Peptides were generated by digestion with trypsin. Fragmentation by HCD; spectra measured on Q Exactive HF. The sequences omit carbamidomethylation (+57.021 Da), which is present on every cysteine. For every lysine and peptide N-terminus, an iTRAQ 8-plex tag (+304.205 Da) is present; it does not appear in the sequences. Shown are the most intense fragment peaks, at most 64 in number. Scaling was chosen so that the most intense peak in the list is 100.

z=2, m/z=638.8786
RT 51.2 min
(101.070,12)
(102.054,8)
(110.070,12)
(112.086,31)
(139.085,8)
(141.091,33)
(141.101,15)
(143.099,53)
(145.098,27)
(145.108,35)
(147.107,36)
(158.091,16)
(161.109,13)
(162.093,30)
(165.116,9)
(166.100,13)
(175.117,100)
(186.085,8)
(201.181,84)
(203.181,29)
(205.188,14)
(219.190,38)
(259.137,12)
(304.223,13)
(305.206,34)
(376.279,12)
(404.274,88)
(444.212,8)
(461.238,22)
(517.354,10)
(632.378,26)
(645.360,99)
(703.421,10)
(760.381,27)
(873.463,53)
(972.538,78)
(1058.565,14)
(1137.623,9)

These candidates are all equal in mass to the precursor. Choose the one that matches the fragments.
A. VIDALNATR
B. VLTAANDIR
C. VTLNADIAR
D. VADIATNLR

Candidate A: VIDALNATR.

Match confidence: firm, 99%
Assigned peaks:
175.117 → y1
461.238 → y4
645.360 → y6
760.381 → y7
873.463 → y8
404.274 → b1
517.354 → b2
632.378 → b3
703.421 → b4
158.091 → y1-NH3
259.137 → y2-NH3
444.212 → y4-NH3
376.279 → a1
112.086 → immonium R-NH3
305.206 → whole tag